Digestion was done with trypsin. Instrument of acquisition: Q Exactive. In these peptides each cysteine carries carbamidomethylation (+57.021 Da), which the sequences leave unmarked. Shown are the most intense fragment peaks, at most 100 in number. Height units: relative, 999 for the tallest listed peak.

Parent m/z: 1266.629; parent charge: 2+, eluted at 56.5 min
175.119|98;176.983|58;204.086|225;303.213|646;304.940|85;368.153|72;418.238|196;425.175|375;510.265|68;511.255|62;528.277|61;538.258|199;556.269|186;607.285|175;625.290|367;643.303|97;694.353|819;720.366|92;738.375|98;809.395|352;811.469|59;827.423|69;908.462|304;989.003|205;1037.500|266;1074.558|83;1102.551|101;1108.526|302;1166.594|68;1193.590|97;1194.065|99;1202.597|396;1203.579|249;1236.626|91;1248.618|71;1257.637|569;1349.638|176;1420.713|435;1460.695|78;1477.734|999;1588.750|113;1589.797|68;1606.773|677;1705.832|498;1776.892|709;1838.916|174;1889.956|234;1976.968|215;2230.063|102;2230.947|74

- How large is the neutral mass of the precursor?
  2531.243 Da, calculated as (m/z − 1.00728) × 2.

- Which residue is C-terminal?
  Lysine, i.e. K.

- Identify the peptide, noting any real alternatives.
  EAGAGGLSIAVEGPSKAEVDFEDRK - high

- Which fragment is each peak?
  y2 (303.213), y3 (418.238), y5 (694.353), y7 (908.462), y8 (1037.500), y9 (1108.526), y10 (1236.626), y12 (1420.713), y13 (1477.734), y14 (1606.773), y15 (1705.832), y16 (1776.892), y17 (1889.956), y18 (1976.968), y18(2+) (989.003), y21(2+) (1102.551), y23(2+) (1166.594), b7 (556.269), b8 (643.303), b10 (827.423), b20 (1838.916), b23 (2230.063), b24(2+) (1193.590), y13-17 (1460.695), y14-18 (1588.750), b5-18 (368.153), b6-18 (425.175), b7-18 (538.258), b8-18 (625.290), b9-18 (738.375), a7 (528.277), p-18(2+) (1257.637)

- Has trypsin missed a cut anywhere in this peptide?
  Missed after K16 and R24; count 2.

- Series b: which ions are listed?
  b7, b8, b10, b20, b23 and b24.

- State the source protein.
  Uncharacterized protein (DPMN_118122, A0A9D4JN80), residues 3460 to 3484.